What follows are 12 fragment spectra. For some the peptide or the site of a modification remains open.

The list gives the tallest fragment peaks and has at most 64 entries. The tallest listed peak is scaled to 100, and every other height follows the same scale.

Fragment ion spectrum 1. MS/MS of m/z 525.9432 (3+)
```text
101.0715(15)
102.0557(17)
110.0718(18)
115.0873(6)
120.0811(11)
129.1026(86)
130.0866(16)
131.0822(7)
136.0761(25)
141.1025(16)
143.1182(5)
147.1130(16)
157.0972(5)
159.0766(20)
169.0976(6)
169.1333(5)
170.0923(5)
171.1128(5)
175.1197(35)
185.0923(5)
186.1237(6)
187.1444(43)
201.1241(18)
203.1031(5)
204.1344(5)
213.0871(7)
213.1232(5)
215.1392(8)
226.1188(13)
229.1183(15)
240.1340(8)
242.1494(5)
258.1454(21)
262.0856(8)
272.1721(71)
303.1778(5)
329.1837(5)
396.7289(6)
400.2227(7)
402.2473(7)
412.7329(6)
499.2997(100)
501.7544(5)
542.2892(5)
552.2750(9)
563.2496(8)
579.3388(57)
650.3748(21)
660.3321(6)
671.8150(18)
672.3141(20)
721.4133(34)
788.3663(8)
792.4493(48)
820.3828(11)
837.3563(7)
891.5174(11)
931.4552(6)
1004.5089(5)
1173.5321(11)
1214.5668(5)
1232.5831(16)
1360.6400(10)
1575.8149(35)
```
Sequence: KQDLYEDK[Carbamidomethyl]PVQR, 65%; alternatively something else, 35%
Peak identities: y1 +R at 175.1197; y2 +Q at 303.1778; y3 +V at 402.2473; y4 +P at 499.2997; y6^2+ +DK[Carbamidomethyl] at 400.2227; y10^2+ at 660.3321; b2-17 at 240.1340; b2-18^2+ at 120.0811; p at 1575.8149; imm(Q) at 101.0715; imm(E) at 102.0557; imm(Y) at 136.0761

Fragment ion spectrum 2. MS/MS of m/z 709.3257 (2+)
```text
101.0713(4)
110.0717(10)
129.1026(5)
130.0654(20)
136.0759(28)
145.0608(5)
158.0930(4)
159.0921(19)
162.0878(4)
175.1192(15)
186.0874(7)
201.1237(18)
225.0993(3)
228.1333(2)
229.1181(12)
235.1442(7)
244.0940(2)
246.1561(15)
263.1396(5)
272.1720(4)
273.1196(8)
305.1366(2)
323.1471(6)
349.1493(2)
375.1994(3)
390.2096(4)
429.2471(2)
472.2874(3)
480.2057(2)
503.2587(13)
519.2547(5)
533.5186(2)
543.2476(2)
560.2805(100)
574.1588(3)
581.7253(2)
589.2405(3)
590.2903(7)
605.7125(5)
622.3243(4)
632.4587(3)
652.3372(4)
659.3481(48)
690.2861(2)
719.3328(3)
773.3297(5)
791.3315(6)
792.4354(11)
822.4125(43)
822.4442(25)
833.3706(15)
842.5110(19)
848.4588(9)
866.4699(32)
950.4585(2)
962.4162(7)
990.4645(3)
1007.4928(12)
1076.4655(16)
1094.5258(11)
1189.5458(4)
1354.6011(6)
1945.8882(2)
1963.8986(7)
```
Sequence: DILNENEAESQR, 90%
Backbone bonds with an ion: 9 of 11
Protein: Flagellar attachment zone protein 1 conserved domain-containing protein (Tb04.29M18.730, Q583I7)
Location: 469-480
Peak identities: y1 +R at 175.1192; y3 +SQ at 390.2096; y4 +E at 519.2547; y5 +A at 590.2903; y6 +E at 719.3328; y7 +N at 833.3706; y8 +E at 962.4162; y9 +N at 1076.4655; y10 +L at 1189.5458; b2 +DI at 229.1181; y1-17 at 158.0930; a2 at 201.1237; imm(Q) at 101.0713

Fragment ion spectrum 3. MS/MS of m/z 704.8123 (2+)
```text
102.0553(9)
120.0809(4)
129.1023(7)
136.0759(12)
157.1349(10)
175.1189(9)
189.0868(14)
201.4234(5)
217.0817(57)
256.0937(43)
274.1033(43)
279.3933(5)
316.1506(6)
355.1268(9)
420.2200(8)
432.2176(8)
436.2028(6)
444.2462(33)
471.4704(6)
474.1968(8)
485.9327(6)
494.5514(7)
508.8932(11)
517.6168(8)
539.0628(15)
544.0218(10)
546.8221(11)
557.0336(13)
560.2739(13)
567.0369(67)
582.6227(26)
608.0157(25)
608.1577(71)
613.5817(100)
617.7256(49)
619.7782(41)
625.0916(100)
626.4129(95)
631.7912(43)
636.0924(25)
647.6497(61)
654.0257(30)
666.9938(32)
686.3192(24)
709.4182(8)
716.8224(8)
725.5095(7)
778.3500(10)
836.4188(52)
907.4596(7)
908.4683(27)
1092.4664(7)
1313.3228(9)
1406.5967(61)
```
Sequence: SEVENAM[Oxidation]AQQER picked at isotope +1, 65%; alternatively something else, 35%
Peak identities: y1 +R at 175.1189; y3 +QE at 432.2176; y4 +Q at 560.2739; y6 +M[Oxidation]A at 778.3500; y9 +ENA at 1092.4664; b2 +SE at 217.0817; b3 +V at 316.1506; a2 at 189.0868; imm(E) at 102.0553

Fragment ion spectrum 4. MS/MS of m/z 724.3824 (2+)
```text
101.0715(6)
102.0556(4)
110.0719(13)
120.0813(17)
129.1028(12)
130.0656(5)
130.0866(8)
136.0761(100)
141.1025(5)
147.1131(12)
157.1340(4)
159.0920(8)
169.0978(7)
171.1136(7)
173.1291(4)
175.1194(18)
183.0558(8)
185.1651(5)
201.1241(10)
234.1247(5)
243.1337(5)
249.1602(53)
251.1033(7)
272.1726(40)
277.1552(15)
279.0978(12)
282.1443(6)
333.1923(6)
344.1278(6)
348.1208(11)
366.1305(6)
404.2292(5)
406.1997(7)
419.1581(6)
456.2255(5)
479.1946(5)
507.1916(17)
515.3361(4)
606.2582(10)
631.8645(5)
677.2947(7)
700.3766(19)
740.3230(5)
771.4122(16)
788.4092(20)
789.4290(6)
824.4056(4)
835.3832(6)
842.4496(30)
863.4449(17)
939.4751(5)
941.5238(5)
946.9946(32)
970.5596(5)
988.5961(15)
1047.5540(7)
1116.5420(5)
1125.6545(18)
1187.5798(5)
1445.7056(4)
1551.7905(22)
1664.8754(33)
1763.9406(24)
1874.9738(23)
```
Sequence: TPTVVLSVDFDPR picked at isotope +2, 45%; alternatively TLGESHHNGLARR, 15%; alternatively something else, 40%
Different peptides fit this precursor.
Peak identities for the first candidate: y1 +R at 175.1194; y2 +P at 272.1726; y7 at 835.3832; y9 +VL at 1047.5540; b3-18 at 282.1443; a2 at 171.1136; imm(F) at 120.0813

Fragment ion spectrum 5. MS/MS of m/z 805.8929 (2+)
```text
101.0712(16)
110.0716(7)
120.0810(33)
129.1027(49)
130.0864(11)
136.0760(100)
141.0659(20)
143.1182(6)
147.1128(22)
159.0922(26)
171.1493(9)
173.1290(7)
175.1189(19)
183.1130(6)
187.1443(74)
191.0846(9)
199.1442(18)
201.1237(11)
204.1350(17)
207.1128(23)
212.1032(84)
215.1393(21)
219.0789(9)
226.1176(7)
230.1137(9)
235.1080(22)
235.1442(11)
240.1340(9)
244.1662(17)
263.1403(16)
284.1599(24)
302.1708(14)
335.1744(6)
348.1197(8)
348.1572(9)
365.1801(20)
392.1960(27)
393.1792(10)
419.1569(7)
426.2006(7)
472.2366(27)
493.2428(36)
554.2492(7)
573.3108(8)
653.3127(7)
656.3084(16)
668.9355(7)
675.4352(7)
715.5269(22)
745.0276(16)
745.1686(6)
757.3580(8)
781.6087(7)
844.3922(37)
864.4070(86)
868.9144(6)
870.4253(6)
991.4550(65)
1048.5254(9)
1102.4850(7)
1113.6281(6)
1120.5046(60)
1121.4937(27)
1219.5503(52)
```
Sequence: TISMEALPNVDYEK picked at isotope +1, 99%
Backbone bonds with an ion: 7 of 13
Protein: Transmembrane protein (Tb04.5E12.720, Q580B4)
Location: 145-158
Peak identities: y1 +K at 147.1128; y4 +DYE at 554.2492; y5 +V at 653.3127; y7 +PN at 864.4070; y9 +AL at 1048.5254; b2 +TI at 215.1393; b3 +S at 302.1708; y1-18 at 129.1027; y1-17 at 130.0864; b3-18 at 284.1599; a2 at 187.1443; int SME at 348.1197; int SMEA at 419.1569; int PNVD at 426.2006; imm(Y) at 136.0760

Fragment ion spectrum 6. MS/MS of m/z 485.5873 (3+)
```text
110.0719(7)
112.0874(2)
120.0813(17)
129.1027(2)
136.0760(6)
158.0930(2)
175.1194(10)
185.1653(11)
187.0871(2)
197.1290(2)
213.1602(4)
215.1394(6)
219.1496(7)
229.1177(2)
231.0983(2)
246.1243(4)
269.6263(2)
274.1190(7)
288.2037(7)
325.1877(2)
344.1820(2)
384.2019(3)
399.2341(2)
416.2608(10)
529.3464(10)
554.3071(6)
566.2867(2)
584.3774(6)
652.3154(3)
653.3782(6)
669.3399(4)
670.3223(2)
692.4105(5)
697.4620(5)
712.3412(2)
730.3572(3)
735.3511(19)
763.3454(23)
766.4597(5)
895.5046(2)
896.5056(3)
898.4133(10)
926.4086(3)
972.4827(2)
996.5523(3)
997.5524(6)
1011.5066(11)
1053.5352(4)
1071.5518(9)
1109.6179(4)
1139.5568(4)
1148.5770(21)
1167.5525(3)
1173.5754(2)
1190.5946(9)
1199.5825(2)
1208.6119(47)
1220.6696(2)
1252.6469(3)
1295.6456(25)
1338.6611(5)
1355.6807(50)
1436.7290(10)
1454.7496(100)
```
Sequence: VFHVLEYLQLR, carrying a calcium ion in place of two protons (+37.947 Da) at an undetermined site, 90%
Protein: Sodium stibogluconate resistance protein (Tb07.27E10.660, Q57ZF5)
Location: 119-129
Peak identities: y1 +R at 175.1194; y2 +L at 288.2037; y3 +Q at 416.2608; y4 +L at 529.3464; y5 +Y at 692.4105; y7 +LE[Cation:Ca] at 972.4827; y8 +V at 1071.5518; y9 +H at 1208.6119; y10 +F at 1355.6807; b3 +VFH at 384.2019; b6 +VLE[Cation:Ca] at 763.3454; b7 +Y at 926.4086; b9 +LQ at 1167.5525; y1-17 at 158.0930; y3-17 at 399.2341; y8-18 at 1053.5352; y9-18 at 1190.5946; y10-17 at 1338.6611; y10-18^2+ at 669.3399; a2 at 219.1496; a6 at 735.3511; a7 at 898.4133; a9 at 1139.5568; p at 1454.7496; int VL-28 at 185.1653; int VL at 213.1602; imm(H) at 110.0719; imm(R-17) at 112.0874; imm(F) at 120.0813; imm(Y) at 136.0760

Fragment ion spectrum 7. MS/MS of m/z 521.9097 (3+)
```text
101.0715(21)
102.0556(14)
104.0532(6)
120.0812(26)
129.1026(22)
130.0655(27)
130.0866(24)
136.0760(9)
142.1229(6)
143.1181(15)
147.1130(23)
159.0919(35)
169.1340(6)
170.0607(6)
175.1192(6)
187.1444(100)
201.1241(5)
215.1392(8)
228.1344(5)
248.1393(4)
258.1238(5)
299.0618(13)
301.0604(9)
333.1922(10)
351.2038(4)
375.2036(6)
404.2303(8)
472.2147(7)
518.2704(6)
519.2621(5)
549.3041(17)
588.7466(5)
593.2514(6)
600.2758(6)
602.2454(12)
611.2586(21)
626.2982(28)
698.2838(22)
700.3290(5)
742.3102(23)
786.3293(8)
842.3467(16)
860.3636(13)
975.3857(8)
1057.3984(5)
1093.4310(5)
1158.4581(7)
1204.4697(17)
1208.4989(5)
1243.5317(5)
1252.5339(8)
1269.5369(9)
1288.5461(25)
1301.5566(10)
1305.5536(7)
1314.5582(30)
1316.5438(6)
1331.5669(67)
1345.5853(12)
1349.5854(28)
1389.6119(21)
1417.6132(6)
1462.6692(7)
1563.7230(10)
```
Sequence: TIQFVDWSPTGFK, carrying a calcium ion in place of two protons (+37.947 Da) at an undetermined site, 90%
Protein: Tubulin alpha chain (TB927.1.2340, Q4GYY5)
Location: 340-352
Peak identities: y1 +K at 147.1130; y3 +GF at 351.2038; y5 +PT at 549.3041; y8 +D[Cation:Ca]WS at 975.3857; y11 +QFV at 1349.5854; y12 +I at 1462.6692; b2 +TI at 215.1392; b6 at 742.3102; b12 at 1417.6132; y1-18 at 129.1026; y1-17 at 130.0866; y3-18 at 333.1922; y11-18 at 1331.5669; b11-18 at 1252.5339; a2 at 187.1444; a12 at 1389.6119; p at 1563.7230; int QFV at 375.2036; imm(Q) at 101.0715; imm(F) at 120.0812; imm(W) at 159.0919

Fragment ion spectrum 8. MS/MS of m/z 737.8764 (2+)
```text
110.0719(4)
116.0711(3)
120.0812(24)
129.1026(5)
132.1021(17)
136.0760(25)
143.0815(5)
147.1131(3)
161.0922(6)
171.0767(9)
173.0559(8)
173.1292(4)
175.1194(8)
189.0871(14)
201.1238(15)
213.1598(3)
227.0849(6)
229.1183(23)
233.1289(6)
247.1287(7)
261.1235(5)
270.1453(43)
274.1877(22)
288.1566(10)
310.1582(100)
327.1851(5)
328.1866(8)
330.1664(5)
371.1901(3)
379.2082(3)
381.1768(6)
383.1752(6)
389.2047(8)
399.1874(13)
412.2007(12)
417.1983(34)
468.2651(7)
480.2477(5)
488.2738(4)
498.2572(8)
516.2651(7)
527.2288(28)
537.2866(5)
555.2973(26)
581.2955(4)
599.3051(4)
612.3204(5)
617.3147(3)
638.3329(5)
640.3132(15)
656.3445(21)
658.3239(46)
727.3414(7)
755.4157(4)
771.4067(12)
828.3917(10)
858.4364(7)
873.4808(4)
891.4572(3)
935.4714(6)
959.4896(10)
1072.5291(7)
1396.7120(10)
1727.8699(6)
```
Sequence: STVEVTSLK[Biotin]GDL, 90%
Backbone bonds with an ion: 9 of 11
Protein: adenylate cyclase (Tb07.2F2.260, Q57VK6)
Location: 1258-1269
Peak identities: y1 +L at 132.1021; y2 +D at 247.1287; y4 +K[Biotin]G at 658.3239; y5 +L at 771.4067; y6 +S at 858.4364; y7 +T at 959.4896; y7^2+ at 480.2477; b2 +ST at 189.0871; b3 +V at 288.1566; b4 +E at 417.1983; b5 +V at 516.2651; b6 +T at 617.3147; y2-18 at 229.1183; y4-18 at 640.3132; b2-18 at 171.0767; b3-18 at 270.1453; b4-18 at 399.1874; b5-18 at 498.2572; b6-18 at 599.3051; a2 at 161.0922; a4 at 389.2047; a5 at 488.2738; int VEV at 328.1866; int TVE at 330.1664; int K[Biotin]GD at 527.2288; int SLK[Biotin]-18 at 537.2866; int SLK[Biotin] at 555.2973; int SLK[Biotin]G at 612.3204; int TSLK[Biotin] at 656.3445

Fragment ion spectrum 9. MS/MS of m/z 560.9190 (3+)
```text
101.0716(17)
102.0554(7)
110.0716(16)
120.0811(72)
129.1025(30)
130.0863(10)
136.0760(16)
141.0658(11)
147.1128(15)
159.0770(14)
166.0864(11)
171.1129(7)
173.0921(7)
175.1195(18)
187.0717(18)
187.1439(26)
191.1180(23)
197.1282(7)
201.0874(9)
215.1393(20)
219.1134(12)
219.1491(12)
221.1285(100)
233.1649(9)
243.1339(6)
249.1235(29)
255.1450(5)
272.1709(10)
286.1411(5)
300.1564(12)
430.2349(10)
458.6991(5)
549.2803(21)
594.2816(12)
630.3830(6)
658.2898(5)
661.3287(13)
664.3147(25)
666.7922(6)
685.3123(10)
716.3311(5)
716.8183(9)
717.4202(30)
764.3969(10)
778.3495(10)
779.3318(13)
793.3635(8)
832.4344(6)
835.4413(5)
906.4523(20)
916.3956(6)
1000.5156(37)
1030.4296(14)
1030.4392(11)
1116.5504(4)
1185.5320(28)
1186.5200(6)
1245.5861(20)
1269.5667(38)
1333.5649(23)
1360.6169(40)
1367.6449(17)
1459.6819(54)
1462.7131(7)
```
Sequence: TFVM[Oxidation]GVNHN[Deamidated]DYNPR, 98%
Backbone bonds with an ion: 10 of 13
Peak identities: y1 +R at 175.1195; y2 +P at 272.1709; y4 +YN at 549.2803; y5 +D at 664.3147; y6 +N[Deamidated] at 779.3318; y7 +H at 916.3956; y7^2+ at 458.6991; y8 +N at 1030.4296; y10 +GV at 1186.5200; y11 +M[Oxidation] at 1333.5649; y12^2+ +V at 716.8183; b2 +TF at 249.1235; y2-17 at 255.1450; y11-64 at 1269.5667; y11-18^2+ at 658.2898; a2 at 221.1285; imm(H) at 110.0716; imm(F) at 120.0811; imm(Y) at 136.0760

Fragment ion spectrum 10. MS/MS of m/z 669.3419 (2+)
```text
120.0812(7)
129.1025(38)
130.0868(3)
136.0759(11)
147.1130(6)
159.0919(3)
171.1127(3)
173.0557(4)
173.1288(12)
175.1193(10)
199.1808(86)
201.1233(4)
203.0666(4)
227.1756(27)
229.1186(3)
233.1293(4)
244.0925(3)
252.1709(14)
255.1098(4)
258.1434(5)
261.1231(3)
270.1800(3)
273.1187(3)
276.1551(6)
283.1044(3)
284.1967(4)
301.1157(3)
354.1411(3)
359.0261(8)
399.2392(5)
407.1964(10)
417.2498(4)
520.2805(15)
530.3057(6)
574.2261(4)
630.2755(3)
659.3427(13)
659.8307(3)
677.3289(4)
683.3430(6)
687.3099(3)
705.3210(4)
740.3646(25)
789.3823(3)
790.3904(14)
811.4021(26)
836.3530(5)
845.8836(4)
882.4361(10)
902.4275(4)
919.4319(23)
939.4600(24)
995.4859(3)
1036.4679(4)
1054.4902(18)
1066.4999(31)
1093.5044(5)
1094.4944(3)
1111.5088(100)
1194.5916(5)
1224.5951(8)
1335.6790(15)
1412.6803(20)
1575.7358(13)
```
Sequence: ILGN[Deamidated]GAAGYLMEK, 99%
Backbone bonds with an ion: 12 of 12
Peak identities: y1 +K at 147.1130; y2 +E at 276.1551; y3 +M at 407.1964; y4 +L at 520.2805; y5 +Y at 683.3430; y6 +G at 740.3646; y7 +A at 811.4021; y8 +A at 882.4361; y9 +G at 939.4600; y10 +N[Deamidated] at 1054.4902; y11 +G at 1111.5088; y12 +L at 1224.5951; b2 +IL at 227.1756; b3 +G at 284.1967; y1-18 at 129.1025; y1-17 at 130.0868; y2-18 at 258.1434; y10-18 at 1036.4679; y11-18 at 1093.5044; a2 at 199.1808; int LG at 171.1127; int GN[Deamidated] at 173.0557; int N[Deamidated]GA at 244.0925; int GN[Deamidated]GA at 301.1157; imm(Y) at 136.0759

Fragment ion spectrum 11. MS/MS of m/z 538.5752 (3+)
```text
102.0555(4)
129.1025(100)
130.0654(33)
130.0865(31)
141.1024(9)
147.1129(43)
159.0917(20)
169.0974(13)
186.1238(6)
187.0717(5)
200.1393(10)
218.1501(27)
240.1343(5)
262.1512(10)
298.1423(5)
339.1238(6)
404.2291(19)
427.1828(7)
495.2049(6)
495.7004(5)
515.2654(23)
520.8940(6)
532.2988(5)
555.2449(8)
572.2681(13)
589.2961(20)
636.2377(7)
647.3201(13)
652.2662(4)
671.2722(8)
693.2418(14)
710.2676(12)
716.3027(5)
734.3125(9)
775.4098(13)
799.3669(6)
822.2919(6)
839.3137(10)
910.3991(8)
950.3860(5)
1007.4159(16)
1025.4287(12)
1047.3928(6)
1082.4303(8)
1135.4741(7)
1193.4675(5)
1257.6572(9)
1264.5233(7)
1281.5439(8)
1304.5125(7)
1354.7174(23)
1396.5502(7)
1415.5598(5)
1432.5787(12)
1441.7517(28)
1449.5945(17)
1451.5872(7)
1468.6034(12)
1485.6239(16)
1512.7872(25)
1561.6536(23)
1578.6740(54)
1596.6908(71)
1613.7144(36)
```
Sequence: KGEEQNEKDQWAK plus an aluminium ion in place of three protons (+23.958 Da), site not determined, 90%
Protein: Sodium stibogluconate resistance protein (Tb07.27E10.660, Q57ZF5)
Location: 67-79
Peak identities: y1 +K at 147.1129; y2 +A at 218.1501; y3 +W at 404.2291; y5 +DQ at 647.3201; y6 +K at 775.4098; y12 at 1485.6239; b2 +KG at 186.1238; b5 +EEQ at 572.2681; b7 +NE[Cation:Al] at 839.3137; b9 +KD at 1082.4303; b12^2+ +QWA at 734.3125; y1-18 at 129.1025; y1-17 at 130.0865; y2-18 at 200.1393; y4-17 at 515.2654; y7-18 at 910.3991; y8-17 at 1025.4287; y10-18 at 1281.5439; y12-17 at 1468.6034; b2-17 at 169.0974; b3-17 at 298.1423; b4-17 at 427.1828; b5-17 at 555.2449; b7-17 at 822.2919; b8-17 at 950.3860; b10-17 at 1193.4675; b12-18 at 1449.5945; p at 1613.7144; imm(E) at 102.0555; imm(W) at 159.0917

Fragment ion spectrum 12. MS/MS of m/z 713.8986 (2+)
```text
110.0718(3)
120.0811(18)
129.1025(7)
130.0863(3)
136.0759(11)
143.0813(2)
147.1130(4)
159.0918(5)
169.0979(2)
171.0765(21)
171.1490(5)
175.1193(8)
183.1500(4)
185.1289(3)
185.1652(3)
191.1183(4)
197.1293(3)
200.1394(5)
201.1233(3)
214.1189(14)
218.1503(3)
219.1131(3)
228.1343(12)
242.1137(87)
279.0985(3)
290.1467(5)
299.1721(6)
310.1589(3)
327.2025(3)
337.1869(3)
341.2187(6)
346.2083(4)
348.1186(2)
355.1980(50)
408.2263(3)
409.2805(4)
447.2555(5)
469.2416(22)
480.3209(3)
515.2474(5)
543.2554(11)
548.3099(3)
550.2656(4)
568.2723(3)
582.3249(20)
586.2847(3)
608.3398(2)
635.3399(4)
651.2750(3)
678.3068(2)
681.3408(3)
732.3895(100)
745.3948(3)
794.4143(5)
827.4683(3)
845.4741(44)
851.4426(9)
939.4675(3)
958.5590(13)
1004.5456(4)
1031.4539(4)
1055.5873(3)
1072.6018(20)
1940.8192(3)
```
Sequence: [Formyl]-AAALNIIPSTTGAAK, 90%
Backbone bonds with an ion: 12 of 14
Protein: Glyceraldehyde-3-phosphate dehydrogenase, glycosomal (P22512)
Location: 216-230
Peak identities: y1 +K at 147.1130; y2 +A at 218.1503; y4 +GA at 346.2083; y5 +T at 447.2555; y6 +T at 548.3099; y7 +S at 635.3399; y8 +P at 732.3895; y9 +I at 845.4741; y10 +I at 958.5590; y11 +N at 1072.6018; b2 +[Formyl]-AA at 171.0765; b3 +A at 242.1137; b4 +L at 355.1980; b5 +N at 469.2416; b6 +I at 582.3249; y1-18 at 129.1025; y1-17 at 130.0863; y2-18 at 200.1394; y2-17 at 201.1233; y9-18 at 827.4683; b4-18 at 337.1869; a2 at 143.0813; a3 at 214.1189; a4 at 327.2025; int AL at 185.1289; int LN at 228.1343; int ALN at 299.1721; int LNI at 341.2187; int PSTTGA at 515.2474

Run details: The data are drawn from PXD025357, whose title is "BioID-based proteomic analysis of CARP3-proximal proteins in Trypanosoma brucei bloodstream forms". Sample species: Trypanosoma brucei. Proteolytic enzyme: trypsin. Instrument = Q Exactive. Note that fragments of known charge are reported as if singly charged.